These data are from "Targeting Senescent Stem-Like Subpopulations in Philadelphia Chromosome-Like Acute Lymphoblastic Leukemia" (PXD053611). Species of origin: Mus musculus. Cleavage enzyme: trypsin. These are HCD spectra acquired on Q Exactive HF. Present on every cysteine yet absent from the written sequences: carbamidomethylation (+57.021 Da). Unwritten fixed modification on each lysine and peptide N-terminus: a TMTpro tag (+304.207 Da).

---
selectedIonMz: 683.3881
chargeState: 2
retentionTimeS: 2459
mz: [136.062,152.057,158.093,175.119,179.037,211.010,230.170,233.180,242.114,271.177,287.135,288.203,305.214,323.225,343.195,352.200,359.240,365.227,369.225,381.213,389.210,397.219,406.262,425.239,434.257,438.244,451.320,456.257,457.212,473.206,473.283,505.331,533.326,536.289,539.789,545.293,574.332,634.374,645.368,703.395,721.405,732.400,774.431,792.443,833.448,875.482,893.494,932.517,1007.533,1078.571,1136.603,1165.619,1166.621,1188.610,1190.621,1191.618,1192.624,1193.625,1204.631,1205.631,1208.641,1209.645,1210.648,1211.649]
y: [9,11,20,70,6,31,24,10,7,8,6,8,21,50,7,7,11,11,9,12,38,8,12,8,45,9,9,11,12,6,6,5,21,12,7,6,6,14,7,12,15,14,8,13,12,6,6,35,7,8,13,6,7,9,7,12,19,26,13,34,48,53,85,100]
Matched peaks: 175.119 is y1+, 288.203 is y2+, 359.240 is y3+, 473.283 is y4+, 574.332 is y5+, 645.368 is y6+, 732.400 is y7+, 833.448 is y8+, 932.517 is y9+, 434.257 is b1+, 533.326 is b2+, 634.374 is b3+, 721.405 is b4+, 792.443 is b5+, 893.494 is b6+, 1007.533 is b7+, 1078.571 is b8+, 158.093 is y1-NH3+, 271.177 is y2-NH3+, 456.257 is y4-NH3+, 703.395 is b4-H2O+, 774.431 is b5-H2O+, 875.482 is b6-H2O+, 406.262 is a1+, 505.331 is a2+, 287.135 is internal ATN, 305.214 is intact tag
Best hit: EVTSATNALR
How sure: firm
Precursor error: +2.4 ppm
Backbone bonds with an ion: 9 of 9
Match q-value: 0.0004
From protein: U1 small nuclear ribonucleoprotein A (Snrpa, Q62189)
Position in protein: 67-76
Organism: Mus musculus